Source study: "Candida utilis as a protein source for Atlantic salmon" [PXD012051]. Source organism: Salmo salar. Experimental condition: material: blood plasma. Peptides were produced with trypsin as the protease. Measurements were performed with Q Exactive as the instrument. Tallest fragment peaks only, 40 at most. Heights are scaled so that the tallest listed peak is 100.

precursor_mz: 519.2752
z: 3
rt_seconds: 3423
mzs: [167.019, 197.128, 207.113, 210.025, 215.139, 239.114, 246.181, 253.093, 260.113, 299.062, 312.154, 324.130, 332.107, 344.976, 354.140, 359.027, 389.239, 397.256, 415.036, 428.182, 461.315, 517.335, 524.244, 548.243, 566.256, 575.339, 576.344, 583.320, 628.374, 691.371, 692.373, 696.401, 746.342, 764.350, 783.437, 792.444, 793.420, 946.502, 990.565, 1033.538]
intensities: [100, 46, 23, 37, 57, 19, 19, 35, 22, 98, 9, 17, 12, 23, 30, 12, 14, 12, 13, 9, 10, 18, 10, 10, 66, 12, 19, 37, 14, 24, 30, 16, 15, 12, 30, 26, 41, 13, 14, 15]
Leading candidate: (+42.01)-GLTHDPTFQKLEK
Probability correct: 90%
Mods: acetylation on the N-terminus; Formula: C70H110N18O22; Bonds covered: 4 of 12; Source protein: Glucose-6-phosphate isomerase (LOC106587569, A0A1S3PV75); Taxon: Salmo salar; Residues the ladder does not order: G1-D5, P6-T7, F8-Q9, L11-K13
What each peak is:
- y3, 389.24
- y4, 517.34
- b5-H2O, 548.24
- b5, 566.26
- b7-H2O, 746.34
- b7, 764.35
- y8, 990.57